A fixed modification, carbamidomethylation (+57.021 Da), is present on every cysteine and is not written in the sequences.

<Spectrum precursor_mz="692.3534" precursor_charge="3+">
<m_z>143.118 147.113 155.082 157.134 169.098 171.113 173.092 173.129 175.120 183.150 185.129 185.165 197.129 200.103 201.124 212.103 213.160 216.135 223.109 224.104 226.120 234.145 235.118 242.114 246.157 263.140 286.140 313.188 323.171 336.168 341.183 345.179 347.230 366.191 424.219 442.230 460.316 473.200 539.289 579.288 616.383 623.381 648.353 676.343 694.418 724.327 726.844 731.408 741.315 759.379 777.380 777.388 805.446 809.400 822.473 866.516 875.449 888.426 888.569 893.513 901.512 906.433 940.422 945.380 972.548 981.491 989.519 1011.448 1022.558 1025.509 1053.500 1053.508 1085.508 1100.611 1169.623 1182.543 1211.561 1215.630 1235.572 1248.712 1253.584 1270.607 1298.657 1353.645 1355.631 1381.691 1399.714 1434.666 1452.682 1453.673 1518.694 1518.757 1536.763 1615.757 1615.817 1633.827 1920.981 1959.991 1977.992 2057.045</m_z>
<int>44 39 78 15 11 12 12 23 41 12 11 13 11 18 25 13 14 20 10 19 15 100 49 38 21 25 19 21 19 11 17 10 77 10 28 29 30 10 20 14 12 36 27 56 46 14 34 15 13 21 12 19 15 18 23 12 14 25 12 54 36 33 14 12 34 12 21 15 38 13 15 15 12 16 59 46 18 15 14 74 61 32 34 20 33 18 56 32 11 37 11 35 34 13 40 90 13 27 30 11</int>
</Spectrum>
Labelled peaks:
147.113  y1
155.082  b2
173.129  VT-CO internal
200.103  AQ internal
201.124  VT internal
216.135  y2-H2O
224.104  b3-H2O
234.145  y2
235.118  PH internal
242.114  b3
313.188  a4
323.171  b4-H2O
336.168  TPH internal
341.183  b4
345.179  GSVT internal
347.230  y3
424.219  b5-H2O
442.230  b5
460.316  y4
539.289  b6
623.381  y5
648.353  a7
676.343  b7
694.418  y6
726.844  b14(2+)
759.379  b8-H2O
777.388  b8
805.446  y7-NH3
822.473  y7
888.426  b9-H2O
893.513  y8
906.433  b9
1022.558  y9
1025.509  a10
1053.500  b10
1169.623  y10
1182.543  b11
1235.572  b12-H2O
1253.584  b12
1298.657  y11
1381.691  y12-H2O
1399.714  y12
1434.666  b14-H2O
1452.682  b14
1518.757  y13-H2O
1536.763  y13
1615.757  b15
1615.817  y14-H2O
1633.827  y14
1920.981  y17
1959.991  y18-H2O
1977.992  y18
Interpretation: PGSVTPHTEFEAQAYILSK - 99%
Theoretical neutral mass: 2074.0371 Da
Mass error: +0.6 ppm
Bonds covered: 18 of 18
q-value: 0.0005
Protein: Elongation factor Tu (tuf2, A0ABY3Z539)
Position in protein: 299-317
Taxon: Streptomyces rimosus
Residues whose order the peaks leave open: none

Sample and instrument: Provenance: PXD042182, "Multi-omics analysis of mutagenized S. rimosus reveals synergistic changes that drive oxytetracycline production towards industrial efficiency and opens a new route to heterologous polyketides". The origin of the sample is Streptomyces rimosus subsp. rimosus. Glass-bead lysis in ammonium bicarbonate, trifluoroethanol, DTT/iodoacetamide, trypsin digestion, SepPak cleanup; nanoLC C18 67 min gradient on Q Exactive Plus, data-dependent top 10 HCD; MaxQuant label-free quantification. Conditions of this sample: material: cells. The protein sample was treated with trypsin for digestion. Fragment m/z values are singly charged equivalents where a charge could be assigned, and as recorded otherwise.